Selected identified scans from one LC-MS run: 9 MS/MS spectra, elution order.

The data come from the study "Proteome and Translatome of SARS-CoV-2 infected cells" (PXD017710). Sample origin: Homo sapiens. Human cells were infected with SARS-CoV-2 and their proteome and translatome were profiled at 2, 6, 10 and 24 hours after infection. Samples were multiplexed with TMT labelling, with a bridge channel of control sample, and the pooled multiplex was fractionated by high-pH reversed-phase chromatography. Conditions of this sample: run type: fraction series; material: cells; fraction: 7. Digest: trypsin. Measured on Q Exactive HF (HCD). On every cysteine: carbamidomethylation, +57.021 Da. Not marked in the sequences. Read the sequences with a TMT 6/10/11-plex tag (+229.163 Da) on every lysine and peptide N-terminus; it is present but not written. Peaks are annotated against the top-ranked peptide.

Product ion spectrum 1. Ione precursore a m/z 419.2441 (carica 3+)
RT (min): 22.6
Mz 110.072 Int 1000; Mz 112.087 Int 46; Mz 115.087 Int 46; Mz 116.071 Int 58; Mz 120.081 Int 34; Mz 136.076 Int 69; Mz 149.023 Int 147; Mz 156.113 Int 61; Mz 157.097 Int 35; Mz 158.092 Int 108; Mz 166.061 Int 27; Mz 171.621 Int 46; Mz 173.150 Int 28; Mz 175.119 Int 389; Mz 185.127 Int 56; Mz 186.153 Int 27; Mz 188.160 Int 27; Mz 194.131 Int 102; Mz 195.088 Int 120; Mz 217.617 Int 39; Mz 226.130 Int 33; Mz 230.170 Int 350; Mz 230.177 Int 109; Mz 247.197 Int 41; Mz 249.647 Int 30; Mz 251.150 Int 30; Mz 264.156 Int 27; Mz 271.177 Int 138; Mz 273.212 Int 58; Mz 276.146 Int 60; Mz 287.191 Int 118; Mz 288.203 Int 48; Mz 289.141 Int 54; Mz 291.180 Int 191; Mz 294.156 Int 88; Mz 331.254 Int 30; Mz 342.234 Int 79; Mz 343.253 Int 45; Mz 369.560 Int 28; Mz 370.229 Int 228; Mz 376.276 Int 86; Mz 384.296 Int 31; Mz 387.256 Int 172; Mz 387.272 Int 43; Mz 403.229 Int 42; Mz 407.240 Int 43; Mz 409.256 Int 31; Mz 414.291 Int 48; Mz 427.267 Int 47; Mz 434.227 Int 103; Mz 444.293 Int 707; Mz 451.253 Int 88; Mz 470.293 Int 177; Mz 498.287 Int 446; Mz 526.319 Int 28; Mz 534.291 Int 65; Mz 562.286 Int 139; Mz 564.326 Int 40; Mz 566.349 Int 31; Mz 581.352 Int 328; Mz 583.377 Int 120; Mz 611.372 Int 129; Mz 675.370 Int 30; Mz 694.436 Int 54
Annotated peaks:
ion	m/z
H immonium	110.072
y(4)	444.293
b(3)-CH4SO	498.287
y(1)	175.119
whole tag	230.170
y(5)	581.352
b(2)-CH4SO	370.229
y(5)++	291.180
b(3)	562.286
y(2)-NH3	271.177
b(4)-CH4SO	611.372
internal HG	195.088
b(1)	287.191
y(1)-NH3	158.092
b(2)	434.227
internal HGV	294.156
a(3)	534.291
y(6)	694.436
y(2)	288.203
y(4)-NH3	427.267
R-NH3 immonium	112.087
internal LHGV	407.240
y(3)	387.272
y(5)-NH3	564.326
internal GV	157.097
internal LH	251.150
b(4)	675.370
Peptide call: GM[+15.9949]QLHGVLR (confidence 0.99)
Theoretical neutral mass: 1254.7070 Da
Explained intensity: 70%
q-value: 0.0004
Residues the ladder does not order: none

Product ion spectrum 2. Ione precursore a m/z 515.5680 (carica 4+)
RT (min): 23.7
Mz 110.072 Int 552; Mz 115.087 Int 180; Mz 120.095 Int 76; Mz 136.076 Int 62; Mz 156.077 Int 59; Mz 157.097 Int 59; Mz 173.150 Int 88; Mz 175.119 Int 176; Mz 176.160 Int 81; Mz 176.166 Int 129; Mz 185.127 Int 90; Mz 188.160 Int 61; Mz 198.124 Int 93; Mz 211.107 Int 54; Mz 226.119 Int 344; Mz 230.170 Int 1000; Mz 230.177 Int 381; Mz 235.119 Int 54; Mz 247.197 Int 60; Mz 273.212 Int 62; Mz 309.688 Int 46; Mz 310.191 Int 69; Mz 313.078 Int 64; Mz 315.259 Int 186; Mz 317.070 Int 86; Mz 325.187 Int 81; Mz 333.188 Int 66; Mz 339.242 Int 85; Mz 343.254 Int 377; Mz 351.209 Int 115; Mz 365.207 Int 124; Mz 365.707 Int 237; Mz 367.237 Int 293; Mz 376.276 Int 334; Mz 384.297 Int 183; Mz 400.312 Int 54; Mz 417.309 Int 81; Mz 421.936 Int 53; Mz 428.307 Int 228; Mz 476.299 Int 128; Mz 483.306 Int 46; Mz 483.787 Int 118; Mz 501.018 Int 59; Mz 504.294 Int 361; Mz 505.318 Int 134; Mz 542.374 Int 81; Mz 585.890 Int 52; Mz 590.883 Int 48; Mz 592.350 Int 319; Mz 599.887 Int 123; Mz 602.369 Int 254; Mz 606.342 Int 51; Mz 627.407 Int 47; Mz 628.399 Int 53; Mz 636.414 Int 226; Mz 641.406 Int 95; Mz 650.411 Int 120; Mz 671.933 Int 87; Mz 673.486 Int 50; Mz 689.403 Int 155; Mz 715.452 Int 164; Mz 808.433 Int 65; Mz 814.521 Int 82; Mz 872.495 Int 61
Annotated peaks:
ion	m/z
whole tag	230.170
y(1)	376.276
y(3)	592.350
y(4)	689.403
y(2)	505.318
b(7)++	599.887
b(8)++	650.411
b(8)-H2O++	641.406
b(7)-H2O++	590.883
Peptide call: KRPASLSTAPSEK (confidence 0.90)
Theoretical neutral mass: 2058.2406 Da
Explained intensity: 25%
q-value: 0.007
Residues the ladder does not order: K1-S7

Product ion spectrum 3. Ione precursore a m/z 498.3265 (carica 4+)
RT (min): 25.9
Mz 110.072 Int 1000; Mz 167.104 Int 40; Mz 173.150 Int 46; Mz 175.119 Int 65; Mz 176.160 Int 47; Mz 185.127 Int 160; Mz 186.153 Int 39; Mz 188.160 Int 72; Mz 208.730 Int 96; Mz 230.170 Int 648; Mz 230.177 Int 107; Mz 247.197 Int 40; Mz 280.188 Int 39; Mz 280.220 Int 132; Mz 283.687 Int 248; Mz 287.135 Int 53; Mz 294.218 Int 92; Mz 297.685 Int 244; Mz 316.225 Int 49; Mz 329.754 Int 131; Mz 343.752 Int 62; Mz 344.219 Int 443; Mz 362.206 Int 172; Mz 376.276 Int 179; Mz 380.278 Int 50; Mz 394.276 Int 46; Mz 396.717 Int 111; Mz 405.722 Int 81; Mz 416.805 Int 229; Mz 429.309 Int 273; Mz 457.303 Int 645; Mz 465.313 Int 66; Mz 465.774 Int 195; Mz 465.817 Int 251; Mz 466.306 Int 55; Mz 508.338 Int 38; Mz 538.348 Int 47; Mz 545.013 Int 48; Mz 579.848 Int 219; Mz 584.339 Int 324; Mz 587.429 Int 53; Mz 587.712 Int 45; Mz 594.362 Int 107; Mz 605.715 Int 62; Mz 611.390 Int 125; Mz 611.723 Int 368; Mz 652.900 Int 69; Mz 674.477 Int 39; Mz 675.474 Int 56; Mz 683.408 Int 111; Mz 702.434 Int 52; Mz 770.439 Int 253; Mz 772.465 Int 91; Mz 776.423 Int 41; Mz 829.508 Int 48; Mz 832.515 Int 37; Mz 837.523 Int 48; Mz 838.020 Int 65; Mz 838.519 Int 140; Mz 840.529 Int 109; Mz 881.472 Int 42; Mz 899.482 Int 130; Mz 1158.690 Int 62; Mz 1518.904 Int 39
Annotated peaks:
ion	m/z
whole tag	230.170
y(3)++	416.805
b(6)++	579.848
y(1)	376.276
b(1)++	294.218
y(7)++	652.900
y(4)-H2O++	465.313
b(2)++	343.752
b(6)	1158.690
b(1)	587.429
y(8)++	702.434
y(5)++	538.348
b(3)++	394.276
Peptide call: KVTQQDVKK (confidence 0.90)
Theoretical neutral mass: 1989.2758 Da
Explained intensity: 20%
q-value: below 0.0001
Residues the ladder does not order: Q5-D6, V7-K8

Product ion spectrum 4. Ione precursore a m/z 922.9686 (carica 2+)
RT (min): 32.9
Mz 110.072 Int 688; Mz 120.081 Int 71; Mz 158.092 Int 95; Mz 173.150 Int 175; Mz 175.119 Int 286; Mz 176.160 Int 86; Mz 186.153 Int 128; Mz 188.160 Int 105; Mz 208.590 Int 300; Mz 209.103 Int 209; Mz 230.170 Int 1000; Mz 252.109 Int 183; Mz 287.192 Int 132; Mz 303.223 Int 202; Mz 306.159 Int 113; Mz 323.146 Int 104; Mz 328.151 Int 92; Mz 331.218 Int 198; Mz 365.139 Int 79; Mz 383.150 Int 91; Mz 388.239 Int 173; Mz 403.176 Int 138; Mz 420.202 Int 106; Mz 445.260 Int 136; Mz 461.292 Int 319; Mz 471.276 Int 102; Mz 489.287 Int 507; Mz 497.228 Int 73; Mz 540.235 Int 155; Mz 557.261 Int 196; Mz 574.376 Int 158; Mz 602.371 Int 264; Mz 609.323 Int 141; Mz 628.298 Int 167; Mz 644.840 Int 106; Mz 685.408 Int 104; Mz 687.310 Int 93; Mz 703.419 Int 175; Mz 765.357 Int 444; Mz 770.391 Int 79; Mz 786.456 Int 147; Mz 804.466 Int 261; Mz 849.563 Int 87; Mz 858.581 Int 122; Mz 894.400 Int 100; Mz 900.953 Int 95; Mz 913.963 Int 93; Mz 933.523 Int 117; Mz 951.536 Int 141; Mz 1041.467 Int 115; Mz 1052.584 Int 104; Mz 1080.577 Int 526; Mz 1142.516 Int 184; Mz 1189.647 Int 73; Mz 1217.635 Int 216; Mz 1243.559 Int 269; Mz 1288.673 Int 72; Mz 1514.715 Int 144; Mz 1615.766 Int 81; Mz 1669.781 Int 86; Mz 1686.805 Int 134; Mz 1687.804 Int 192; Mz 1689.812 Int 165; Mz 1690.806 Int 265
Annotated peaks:
ion	m/z
whole tag	230.170
H immonium	110.072
b(8)	1080.577
b(3)	489.287
y(6)	765.357
a(3)	461.292
y(1)	175.119
y(10)	1243.559
b(4)	602.371
b(6)	804.466
b(9)	1217.635
internal HA	209.103
a(1)	303.223
b(1)	331.218
y(4)	557.261
y(9)	1142.516
internal HN	252.109
b(5)	703.419
b(2)	388.239
y(5)	628.298
a(4)	574.376
y(4)-NH3	540.235
b(6)-H2O	786.456
y(13)	1514.715
b(9)++	609.323
b(7)	951.536
y(3)-NH3	403.176
b(7)-H2O	933.523
y(8)	1041.467
y(2)	306.159
y(3)	420.202
b(10)++	644.840
internal AHN	323.146
b(5)-H2O	685.408
a(8)	1052.584
b(3)-H2O	471.276
y(7)	894.400
y(1)-NH3	158.092
precursor-H2O++	913.963
internal HNM	383.150
b(12)++	770.391
a(9)	1189.647
b(10)	1288.673
F immonium	120.081
Peptide call: TGTITTFEHAHNMR (confidence 0.99)
Theoretical neutral mass: 1843.9202 Da
Explained intensity: 78%
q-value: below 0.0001
Residues the ladder does not order: none

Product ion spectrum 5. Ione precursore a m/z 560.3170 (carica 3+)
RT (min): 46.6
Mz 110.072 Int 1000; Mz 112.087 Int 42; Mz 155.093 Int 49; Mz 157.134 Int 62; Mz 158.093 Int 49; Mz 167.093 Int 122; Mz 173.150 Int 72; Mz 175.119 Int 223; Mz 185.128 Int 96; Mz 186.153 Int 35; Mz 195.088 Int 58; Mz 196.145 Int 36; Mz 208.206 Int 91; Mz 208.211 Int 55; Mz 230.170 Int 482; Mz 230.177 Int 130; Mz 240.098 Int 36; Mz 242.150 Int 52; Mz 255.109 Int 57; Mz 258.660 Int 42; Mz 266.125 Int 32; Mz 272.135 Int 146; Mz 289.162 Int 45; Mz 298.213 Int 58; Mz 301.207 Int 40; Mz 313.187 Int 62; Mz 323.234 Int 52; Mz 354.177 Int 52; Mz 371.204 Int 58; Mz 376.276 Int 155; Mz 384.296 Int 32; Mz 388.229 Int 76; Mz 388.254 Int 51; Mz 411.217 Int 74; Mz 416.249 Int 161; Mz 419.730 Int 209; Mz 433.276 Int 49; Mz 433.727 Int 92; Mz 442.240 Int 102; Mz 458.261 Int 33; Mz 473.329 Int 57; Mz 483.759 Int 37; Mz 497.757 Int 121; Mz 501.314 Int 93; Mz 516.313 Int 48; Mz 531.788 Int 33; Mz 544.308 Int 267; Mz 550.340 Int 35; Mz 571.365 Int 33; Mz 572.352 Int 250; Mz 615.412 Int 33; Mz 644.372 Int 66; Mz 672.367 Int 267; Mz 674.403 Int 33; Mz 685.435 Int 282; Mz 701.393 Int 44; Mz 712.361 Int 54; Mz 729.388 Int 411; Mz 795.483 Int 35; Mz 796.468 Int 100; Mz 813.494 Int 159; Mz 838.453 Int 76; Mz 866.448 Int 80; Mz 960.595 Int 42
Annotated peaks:
ion	m/z
H immonium	110.072
whole tag	230.170
b(4)	729.388
y(6)	685.435
b(2)	544.308
b(3)	672.367
y(5)	572.352
y(1)	175.119
b(1)	416.249
y(7)	813.494
y(2)-NH3	272.135
internal GH-CO	167.093
b(6)++	497.757
y(7)-NH3	796.468
internal LA	185.128
y(4)	501.314
b(5)++	433.727
b(5)	866.448
a(5)	838.453
y(3)	388.229
a(3)	644.372
internal LA-CO	157.134
internal QLA	313.187
y(3)-NH3	371.204
internal LAI	298.213
internal GH	195.088
b(4)-NH3	712.361
internal QL	242.150
a(1)	388.254
y(1)-NH3	158.093
a(2)	516.313
y(2)	289.162
a(4)	701.393
R-NH3 immonium	112.087
internal HQ	266.125
Peptide call: WQQGHQLAIVNR (confidence 0.99)
Theoretical neutral mass: 1677.9266 Da
Explained intensity: 75%
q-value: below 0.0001
Residues the ladder does not order: none

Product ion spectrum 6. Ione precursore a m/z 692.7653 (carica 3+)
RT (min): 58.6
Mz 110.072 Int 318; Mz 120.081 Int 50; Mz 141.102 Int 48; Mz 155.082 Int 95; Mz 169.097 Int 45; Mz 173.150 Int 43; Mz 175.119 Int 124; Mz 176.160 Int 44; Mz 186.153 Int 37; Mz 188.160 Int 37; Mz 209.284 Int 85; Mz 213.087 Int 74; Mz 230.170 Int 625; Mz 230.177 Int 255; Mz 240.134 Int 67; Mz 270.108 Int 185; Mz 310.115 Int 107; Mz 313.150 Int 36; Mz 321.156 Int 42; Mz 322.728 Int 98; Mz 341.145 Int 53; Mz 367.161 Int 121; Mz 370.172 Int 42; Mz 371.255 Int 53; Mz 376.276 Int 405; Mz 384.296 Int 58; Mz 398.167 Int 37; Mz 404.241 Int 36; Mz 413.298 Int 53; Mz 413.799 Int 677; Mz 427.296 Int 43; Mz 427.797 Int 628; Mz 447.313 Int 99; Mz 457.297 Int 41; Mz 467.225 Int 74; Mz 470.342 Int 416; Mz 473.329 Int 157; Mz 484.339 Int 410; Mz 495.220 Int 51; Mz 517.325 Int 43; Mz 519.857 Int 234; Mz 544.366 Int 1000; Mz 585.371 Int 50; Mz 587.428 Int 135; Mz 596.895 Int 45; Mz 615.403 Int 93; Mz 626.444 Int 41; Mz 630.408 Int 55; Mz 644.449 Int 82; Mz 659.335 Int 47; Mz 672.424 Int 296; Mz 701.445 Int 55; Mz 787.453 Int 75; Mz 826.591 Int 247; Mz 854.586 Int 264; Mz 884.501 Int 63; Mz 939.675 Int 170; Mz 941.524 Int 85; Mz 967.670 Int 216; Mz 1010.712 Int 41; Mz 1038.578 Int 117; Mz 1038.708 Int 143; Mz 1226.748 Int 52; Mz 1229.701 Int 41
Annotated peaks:
ion	m/z
y(3)	544.366
b(4)++	427.797
whole tag	230.170
b(5)++	484.339
y(1)	376.276
y(5)	672.424
b(4)	854.586
a(4)	826.591
b(6)++	519.857
b(5)	967.670
internal GPD	270.108
a(5)	939.675
b(6)	1038.708
b(1)	587.428
internal PGPD	367.161
y(9)	1038.578
y(2)	447.313
b(2)++	322.728
internal GP	155.082
y(4)	615.403
y(8)	941.524
b(2)	644.449
y(6)	787.453
internal PD	213.087
internal APA	240.134
y(7)	884.501
b(3)++	371.255
internal PDGA	341.145
internal PGPDGA	495.220
internal AP-CO	141.102
internal AP	169.097
b(8)++	596.895
b(2)-H2O	626.444
a(6)	1010.712
Peptide call: KGPLIAPGPDGAPAK (confidence 0.99)
Theoretical neutral mass: 2075.2711 Da
Explained intensity: 67%
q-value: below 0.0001
Residues the ladder does not order: none

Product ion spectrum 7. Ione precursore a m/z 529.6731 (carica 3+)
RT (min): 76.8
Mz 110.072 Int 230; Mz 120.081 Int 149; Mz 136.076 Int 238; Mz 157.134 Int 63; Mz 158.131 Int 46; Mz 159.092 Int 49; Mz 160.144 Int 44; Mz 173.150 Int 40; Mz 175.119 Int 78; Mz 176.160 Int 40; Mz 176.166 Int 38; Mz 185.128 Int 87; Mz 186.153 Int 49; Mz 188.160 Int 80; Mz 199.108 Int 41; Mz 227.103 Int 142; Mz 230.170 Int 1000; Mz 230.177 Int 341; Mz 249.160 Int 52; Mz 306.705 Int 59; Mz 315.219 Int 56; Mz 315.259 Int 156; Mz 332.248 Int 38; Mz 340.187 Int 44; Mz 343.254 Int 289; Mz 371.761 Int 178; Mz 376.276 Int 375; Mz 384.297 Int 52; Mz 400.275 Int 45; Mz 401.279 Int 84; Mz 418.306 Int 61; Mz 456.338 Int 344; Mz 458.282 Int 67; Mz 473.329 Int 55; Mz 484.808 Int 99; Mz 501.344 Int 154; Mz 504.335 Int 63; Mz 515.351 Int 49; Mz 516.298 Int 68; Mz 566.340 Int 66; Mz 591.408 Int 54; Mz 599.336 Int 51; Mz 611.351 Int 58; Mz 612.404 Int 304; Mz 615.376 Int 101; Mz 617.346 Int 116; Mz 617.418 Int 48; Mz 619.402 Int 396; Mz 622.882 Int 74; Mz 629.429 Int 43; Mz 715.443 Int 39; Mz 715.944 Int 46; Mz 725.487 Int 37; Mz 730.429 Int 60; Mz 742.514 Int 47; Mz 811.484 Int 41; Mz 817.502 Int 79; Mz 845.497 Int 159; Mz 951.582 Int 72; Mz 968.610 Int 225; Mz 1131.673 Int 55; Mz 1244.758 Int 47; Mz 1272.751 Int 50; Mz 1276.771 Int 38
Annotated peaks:
ion	m/z
whole tag	230.170
b(3)	619.402
y(1)	376.276
b(2)	456.338
y(3)-NH3	612.404
b(1)	343.254
Y immonium	136.076
y(6)	968.610
y(4)++	371.761
b(5)	845.497
a(1)	315.259
internal PE	227.103
y(6)++	484.808
a(5)	817.502
y(8)++	622.882
y(6)-NH3	951.582
y(7)++	566.340
y(3)-NH3++	306.705
y(3)++	315.219
y(7)	1131.673
a(3)	591.408
y(2)-NH3	515.351
y(4)	742.514
y(8)	1244.758
internal PEI	340.187
y(3)	629.429
internal PE-CO	199.108
y(4)-NH3	725.487
Peptide call: ILYPEIPRK (confidence 0.99)
Theoretical neutral mass: 1585.9961 Da
Explained intensity: 63%
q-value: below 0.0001
Residues the ladder does not order: P4-E5, P7-R8

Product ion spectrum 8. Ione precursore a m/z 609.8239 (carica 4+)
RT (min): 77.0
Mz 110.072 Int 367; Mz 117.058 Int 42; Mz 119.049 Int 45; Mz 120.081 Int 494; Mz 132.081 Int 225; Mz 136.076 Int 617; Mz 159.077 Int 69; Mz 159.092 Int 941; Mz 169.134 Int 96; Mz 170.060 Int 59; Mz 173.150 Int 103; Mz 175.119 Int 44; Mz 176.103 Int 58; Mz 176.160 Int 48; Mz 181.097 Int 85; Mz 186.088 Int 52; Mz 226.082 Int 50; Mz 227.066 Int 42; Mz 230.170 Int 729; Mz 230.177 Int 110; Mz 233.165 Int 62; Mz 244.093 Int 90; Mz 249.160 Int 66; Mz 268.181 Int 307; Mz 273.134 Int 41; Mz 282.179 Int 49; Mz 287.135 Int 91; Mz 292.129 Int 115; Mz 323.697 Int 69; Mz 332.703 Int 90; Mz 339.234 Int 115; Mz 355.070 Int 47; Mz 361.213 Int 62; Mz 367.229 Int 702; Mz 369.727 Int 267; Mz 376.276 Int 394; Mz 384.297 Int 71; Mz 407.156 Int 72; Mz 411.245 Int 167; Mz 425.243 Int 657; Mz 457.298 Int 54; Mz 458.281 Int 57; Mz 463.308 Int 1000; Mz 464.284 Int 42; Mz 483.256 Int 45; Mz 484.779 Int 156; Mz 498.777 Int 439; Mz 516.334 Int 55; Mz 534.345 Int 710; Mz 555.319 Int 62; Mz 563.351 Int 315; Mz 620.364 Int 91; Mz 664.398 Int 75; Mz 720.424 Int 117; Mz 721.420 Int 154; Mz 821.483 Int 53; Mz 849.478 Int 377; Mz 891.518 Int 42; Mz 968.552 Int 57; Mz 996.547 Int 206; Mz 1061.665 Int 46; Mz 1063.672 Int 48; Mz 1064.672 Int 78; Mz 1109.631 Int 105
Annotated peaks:
ion	m/z
y(2)	463.308
W immonium	159.092
whole tag	230.170
y(3)	534.345
b(1)	367.229
b(6)++	425.243
Y immonium	136.076
F immonium	120.081
b(7)++	498.777
y(1)	376.276
b(6)	849.478
H immonium	110.072
b(3)	563.351
b(7)	996.547
b(5)	721.420
y(4)	720.424
a(1)	339.234
internal YQ	292.129
b(8)	1109.631
internal TGQ	287.135
b(4)++	332.703
internal QD	244.093
b(4)	664.398
internal YQD	407.156
internal TG	159.077
b(4)-H2O++	323.697
b(8)++	555.319
b(5)++	361.213
a(7)	968.552
y(3)-H2O	516.334
a(6)	821.483
internal GQ	186.088
b(3)++	282.179
internal PVTGQ	483.256
b(2)	464.284
Peptide call: HPVTGQFLYQDSNWASK (confidence 0.99)
Theoretical neutral mass: 2435.2639 Da
Explained intensity: 79%
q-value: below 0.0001
Residues the ladder does not order: Y9-N13

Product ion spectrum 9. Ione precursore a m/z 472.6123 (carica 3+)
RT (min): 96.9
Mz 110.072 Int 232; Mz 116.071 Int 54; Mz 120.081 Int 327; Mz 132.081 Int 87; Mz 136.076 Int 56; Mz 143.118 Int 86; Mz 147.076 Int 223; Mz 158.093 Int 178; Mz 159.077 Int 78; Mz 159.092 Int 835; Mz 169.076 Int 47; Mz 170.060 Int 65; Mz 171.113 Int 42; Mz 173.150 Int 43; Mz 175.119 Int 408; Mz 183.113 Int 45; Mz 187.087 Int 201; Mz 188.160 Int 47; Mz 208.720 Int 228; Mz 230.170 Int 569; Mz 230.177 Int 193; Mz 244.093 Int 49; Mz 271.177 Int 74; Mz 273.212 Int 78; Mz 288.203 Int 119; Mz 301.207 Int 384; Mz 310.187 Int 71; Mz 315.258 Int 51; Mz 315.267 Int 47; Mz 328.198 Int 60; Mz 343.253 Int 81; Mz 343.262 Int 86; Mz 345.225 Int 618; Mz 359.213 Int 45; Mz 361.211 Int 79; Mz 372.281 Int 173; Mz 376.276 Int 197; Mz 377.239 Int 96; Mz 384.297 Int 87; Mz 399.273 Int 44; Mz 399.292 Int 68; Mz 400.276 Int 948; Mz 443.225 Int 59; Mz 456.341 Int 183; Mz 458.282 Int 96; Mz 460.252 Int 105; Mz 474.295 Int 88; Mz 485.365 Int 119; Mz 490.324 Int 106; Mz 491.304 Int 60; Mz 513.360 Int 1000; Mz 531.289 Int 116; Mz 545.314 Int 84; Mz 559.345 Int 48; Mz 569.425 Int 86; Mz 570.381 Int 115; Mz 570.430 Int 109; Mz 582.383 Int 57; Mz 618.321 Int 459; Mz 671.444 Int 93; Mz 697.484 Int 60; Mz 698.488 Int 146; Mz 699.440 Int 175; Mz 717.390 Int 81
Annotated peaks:
ion	m/z
b(3)	513.360
b(2)	400.276
W immonium	159.092
y(3)	345.225
whole tag	230.170
y(6)	618.321
y(1)	175.119
b(1)	301.207
y(1)-NH3	158.093
b(4)	699.440
a(2)	372.281
y(2)	288.203
a(3)	485.365
y(5)	531.289
y(4)	460.252
a(4)	671.444
internal GL-CO	143.118
y(7)	717.390
a(1)	273.212
internal SA	159.077
y(2)-NH3	271.177
y(3)-NH3	328.198
y(4)-NH3	443.225
internal ADG	244.093
internal GL	171.113
Peptide call: AVLWVSADGLR (confidence 0.99)
Theoretical neutral mass: 1414.8135 Da
Explained intensity: 63%
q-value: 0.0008
Residues the ladder does not order: none